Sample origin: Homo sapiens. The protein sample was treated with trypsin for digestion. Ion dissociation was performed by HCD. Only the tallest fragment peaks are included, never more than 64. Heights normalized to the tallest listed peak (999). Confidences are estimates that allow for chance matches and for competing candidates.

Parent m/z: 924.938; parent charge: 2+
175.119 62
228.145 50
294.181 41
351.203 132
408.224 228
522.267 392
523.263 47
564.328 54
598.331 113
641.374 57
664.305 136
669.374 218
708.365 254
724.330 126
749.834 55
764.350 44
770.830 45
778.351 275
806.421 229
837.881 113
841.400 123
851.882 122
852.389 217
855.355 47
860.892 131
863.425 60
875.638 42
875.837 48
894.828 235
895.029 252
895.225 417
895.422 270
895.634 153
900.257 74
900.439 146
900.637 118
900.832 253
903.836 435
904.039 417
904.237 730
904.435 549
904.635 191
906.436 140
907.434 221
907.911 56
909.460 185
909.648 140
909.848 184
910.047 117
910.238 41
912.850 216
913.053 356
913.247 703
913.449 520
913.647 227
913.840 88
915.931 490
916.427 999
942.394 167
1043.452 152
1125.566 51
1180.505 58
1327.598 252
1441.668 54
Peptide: RAPSSVAHTSMSDNGGFK
Estimated probability: 99%
Other contenders: none in contention
Modifications: none | Theoretical neutral mass: 1847.8584 Da | Organism: Homo sapiens | Observed mass: 1847.861 Da
Annotated peaks: 228.145 b2, 294.181 y2, 351.203 y3, 408.224 y4, 522.267 y5, 598.331 b6, 641.374 a7, 664.305 b13 2+, 669.374 b7, 724.330 y7, 749.834 b15 2+, 778.351 b16 2+, 806.421 b8, 837.881 y17-H2O 2+, 851.882 b17 2+, 852.389 b17 2+ iso1, 855.355 y8, 915.931 p-H2O 2+, 916.427 p-NH3 2+, 942.394 y9, 1043.452 y10, 1125.566 b11, 1180.505 y11, 1327.598 b13, 1441.668 b14